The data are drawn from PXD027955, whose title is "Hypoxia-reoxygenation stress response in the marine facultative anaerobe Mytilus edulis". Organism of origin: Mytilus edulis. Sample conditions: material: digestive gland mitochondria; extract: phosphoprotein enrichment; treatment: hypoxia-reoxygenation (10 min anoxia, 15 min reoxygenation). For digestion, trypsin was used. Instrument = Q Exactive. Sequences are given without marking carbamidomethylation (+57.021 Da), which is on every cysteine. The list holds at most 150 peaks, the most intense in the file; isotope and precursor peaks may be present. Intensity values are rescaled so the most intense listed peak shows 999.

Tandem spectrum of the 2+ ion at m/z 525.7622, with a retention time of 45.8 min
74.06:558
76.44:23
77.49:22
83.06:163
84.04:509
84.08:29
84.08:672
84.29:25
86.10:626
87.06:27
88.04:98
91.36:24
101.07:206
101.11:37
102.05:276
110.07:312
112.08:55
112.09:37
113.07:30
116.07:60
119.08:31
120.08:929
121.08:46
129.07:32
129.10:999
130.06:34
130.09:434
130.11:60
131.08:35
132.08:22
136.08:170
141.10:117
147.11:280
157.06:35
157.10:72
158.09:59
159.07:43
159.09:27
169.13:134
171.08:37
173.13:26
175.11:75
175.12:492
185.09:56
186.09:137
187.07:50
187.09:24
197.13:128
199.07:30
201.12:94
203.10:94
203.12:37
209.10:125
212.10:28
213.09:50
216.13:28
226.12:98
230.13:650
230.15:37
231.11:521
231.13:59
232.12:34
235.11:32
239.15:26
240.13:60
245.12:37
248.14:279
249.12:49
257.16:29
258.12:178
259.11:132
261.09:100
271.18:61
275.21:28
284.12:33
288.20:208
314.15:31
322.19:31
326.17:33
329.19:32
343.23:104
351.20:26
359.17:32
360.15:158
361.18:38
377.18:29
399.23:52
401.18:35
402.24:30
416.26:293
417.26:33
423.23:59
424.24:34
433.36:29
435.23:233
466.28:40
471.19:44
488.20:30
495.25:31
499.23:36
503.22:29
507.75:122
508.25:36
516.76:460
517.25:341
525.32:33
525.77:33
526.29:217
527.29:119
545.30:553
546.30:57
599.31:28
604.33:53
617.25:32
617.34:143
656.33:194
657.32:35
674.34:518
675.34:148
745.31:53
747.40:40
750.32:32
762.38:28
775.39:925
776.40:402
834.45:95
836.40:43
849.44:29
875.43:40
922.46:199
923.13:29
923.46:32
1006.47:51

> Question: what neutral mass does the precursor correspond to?
Neutral mass: 1049.510 Da; formula: (m/z − 1.00728) × 2.

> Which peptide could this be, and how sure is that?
{"QFTEEQLR": "99%"}

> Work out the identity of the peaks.
imm. T 74.06; imm. E-H2O 84.04; imm. L/I 86.10; a1 101.07; imm. E 102.05; imm. R-NH3 112.09; imm. F 120.08; imm. F 13C 121.08; y1-NH3 158.09; y1 175.12; FT-H2O internal 231.11; FT-H2O internal 13C 232.12; a2 248.14; FT internal 249.12; b2-H2O 258.12; b2-NH3 259.11; y2-NH3 271.18; y2 288.20; b3-H2O 359.17; b3-NH3 360.15; b3 377.18; y3-NH3 399.23; y3 416.26; y3 13C 417.26; p-H2O++ 516.76; y4-H2O 527.29; y4 545.30; y4 13C 546.30; b5-H2O 617.25; y5-H2O 656.33; y5-NH3 657.32; y5 674.34; y5 13C 675.34; b6-H2O 745.31; y6 775.39; y6 13C 776.40; y7 922.46; y7 13C 923.46

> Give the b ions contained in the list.
b3.

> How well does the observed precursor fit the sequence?
Compared with the calculated m/z (525.7644), the error amounts to -4.1 ppm.

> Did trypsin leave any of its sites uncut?
No, none.

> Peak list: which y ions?
y1, y2, y3, y4, y5, y6 and y7.